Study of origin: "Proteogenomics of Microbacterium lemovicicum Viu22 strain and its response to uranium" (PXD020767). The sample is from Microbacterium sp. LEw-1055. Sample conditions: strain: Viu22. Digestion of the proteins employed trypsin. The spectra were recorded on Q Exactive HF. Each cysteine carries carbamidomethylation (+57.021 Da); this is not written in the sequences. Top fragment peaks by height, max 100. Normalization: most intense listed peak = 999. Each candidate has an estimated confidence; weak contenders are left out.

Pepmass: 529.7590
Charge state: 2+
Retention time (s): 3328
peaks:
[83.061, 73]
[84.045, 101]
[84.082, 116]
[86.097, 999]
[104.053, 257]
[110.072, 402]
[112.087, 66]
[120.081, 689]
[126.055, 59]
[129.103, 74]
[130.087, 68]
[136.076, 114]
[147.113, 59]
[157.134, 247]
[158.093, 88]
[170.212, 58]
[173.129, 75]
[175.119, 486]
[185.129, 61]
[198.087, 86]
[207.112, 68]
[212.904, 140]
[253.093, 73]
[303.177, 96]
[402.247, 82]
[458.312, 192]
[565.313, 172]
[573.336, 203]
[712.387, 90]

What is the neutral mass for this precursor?
The m/z less the proton mass (1.00728), all multiplied by 2, is 1057.503 Da.

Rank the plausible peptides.
QSMFYVGAR
Conf.: very high
Alternatives: none found

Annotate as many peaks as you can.
- immonium Q-NH3, 84.05
- immonium M, 104.05
- immonium R-NH3, 112.09
- immonium F, 120.08
- immonium Y, 136.08
- y1-NH3, 158.09
- y1, 175.12
- b2-H2O, 198.09
- y3, 303.18
- y4, 402.25
- y5, 565.31
- y6, 712.39